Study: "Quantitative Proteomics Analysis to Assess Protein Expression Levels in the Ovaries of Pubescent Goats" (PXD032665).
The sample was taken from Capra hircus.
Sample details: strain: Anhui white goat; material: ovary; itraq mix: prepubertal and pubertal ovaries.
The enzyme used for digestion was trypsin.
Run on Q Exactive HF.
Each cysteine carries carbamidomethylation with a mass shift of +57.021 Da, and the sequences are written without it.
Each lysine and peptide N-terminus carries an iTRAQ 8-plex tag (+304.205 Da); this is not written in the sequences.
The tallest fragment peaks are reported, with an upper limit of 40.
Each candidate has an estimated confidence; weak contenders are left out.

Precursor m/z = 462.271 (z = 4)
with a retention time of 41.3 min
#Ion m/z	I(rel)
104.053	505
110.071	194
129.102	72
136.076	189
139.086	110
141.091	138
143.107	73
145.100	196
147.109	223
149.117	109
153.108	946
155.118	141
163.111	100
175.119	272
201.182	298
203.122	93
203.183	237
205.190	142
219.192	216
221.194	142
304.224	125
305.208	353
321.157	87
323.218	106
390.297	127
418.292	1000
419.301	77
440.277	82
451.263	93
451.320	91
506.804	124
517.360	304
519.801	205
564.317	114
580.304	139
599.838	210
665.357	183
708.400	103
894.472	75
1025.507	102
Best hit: LVMADKELYR
Estimated probability: 99%
Modifications: only the fixed ones
Elemental formula: C69[13C]14H140N20[15N]2O22S
Monoisotopic mass: 1845.0644 Da
Matched intensity: 45%
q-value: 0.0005
Order taken from the database: L8-Y9
Fragment matches:
y1+ 175.12
y3+ 451.26
y4+ 580.30
y5++ 506.80
y6++ 564.32
y7++ 599.84
y8++ 665.36
b1+ 418.29
b2+ 517.36
a1+ 390.30
immonium M 104.05
immonium Y 136.08
cleaved tag 305.21